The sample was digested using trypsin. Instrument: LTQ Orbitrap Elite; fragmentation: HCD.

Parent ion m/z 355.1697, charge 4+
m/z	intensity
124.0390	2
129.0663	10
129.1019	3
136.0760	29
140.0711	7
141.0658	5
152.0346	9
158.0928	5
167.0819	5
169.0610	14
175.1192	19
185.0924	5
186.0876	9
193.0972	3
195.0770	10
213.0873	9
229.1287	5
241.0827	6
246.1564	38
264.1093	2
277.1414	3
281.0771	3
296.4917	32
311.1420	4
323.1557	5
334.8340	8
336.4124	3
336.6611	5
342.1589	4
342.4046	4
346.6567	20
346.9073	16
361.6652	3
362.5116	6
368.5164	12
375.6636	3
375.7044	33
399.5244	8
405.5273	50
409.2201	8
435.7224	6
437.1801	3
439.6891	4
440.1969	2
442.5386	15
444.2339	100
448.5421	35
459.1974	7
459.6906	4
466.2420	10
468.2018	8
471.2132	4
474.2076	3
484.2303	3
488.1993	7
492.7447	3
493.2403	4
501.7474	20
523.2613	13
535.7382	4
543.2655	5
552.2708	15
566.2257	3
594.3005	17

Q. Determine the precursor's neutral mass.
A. 1416.650 Da, the result of (m/z minus 1.00728) times 4.

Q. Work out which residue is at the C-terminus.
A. R, that is, arginine.

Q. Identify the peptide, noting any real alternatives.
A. GQETDHRAGGYAR [99%]

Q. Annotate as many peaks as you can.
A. 175.1192 y1 | 246.1564 y2 | 409.2201 y3 | 466.2420 y4 | 523.2613 y5 | 594.3005 y6 | 375.7044 y7++ | 444.2339 y8++ | 296.4917 y8+++ | 501.7474 y9++ | 334.8340 y9+++ | 552.2708 y10++ | 368.5164 y10+++ | 186.0876 b2 | 229.1287 y2-NH3 | 435.7224 y8-NH3++ | 492.7447 y9-H2O++ | 543.2655 y10-H2O++ | 169.0610 b2-NH3 | 439.6891 b8-NH3++ | 468.2018 b9-NH3++ | 158.0928 a2 | 129.0663 int. AG | 136.0760 Imm-Y

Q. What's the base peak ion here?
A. For m/z 444.2339, the assignment is y8++: the last 8 residues (HRAGGYAR), charge 2+.

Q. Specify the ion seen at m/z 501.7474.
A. Ion: y9++. m/z: 501.7474. Corresponds to the last 9 residues (DHRAGGYAR), charge 2+.